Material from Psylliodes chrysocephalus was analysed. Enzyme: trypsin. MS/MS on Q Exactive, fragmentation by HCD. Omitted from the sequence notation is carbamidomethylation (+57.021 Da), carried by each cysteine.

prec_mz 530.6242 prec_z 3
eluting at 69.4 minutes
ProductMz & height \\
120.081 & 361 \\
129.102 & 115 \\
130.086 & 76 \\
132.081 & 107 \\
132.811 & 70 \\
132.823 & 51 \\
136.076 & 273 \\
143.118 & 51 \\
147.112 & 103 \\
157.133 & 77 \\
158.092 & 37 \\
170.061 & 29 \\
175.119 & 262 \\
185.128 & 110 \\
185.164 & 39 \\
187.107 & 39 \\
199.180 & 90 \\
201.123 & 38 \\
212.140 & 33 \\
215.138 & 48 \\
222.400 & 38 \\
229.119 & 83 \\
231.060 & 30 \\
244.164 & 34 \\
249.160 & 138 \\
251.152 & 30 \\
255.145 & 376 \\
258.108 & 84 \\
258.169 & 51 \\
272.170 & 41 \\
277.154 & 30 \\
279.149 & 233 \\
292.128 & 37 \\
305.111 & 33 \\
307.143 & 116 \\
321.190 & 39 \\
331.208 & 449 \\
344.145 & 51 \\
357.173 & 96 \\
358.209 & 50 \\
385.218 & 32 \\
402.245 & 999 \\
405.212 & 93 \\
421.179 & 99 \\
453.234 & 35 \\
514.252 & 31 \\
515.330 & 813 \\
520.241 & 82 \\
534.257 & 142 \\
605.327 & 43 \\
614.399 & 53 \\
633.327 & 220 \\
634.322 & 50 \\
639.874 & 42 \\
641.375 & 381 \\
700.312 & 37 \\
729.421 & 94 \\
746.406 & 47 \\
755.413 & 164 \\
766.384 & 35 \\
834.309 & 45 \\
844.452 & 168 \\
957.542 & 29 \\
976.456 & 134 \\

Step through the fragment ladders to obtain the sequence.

Precursor m/z 530.6242, charge 3+, neutral mass 1588.851 Da.

We read the y series from the C-terminus, starting from water plus a proton (19.018):
y1 175.119: +156.101 = R
y? 331.208: +156.089 = a mass that would fit R, or G + V
y? 402.245: +71.037 = A
y? 515.330: +113.085 = L/I
y? 614.399: +99.069 = V
y? 729.421: +115.022 = D
y? 844.452: +115.031 = D
y? 957.542: +113.090 = L/I
What is left from the last y ion to MH+: 632.32 = an unresolved gap

b series from the N-terminal end, starting value H+ (1.007):
b2 277.154: +276.147 = a mass that would fit L/I + Y
b3 405.212: +128.058 = Q
b4 534.257: +129.045 = E
b5 633.327: +99.070 = V
b6 746.406: +113.079 = L/I
b8 976.456: +230.050 = tentatively D + D

What the steps support is {276.147}QEVLDDVLA{156.089}R; they leave the rest open. L is written for L/I.

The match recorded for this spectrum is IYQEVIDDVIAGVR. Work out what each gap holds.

- IY: calculated 276.147, observed 276.147
- GV: calculated 156.090, observed 156.089
The peptide's calculated mass is 1588.846 Da.

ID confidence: 99%
Marked peaks: 136.08 imm(Y), 157.13 internal IA-CO, 158.09 y1-NH3, 175.12 y1, 185.13 internal IA, 201.12 internal EV-CO, 229.12 internal EV, 231.06 internal DD, 249.16 a2, 258.11 internal QE, 258.17 y5^2, 277.15 b2, 292.13 internal YQ, 331.21 y3, 344.15 internal IDD, 385.22 y4-NH3, 402.25 y4, 405.21 b3, 515.33 y5, 520.24 internal YQEV, 534.26 b4, 605.33 a5, 614.40 y6, 633.33 b5, 729.42 y7, 746.41 b6, 844.45 y8, 957.54 y9, 976.46 b8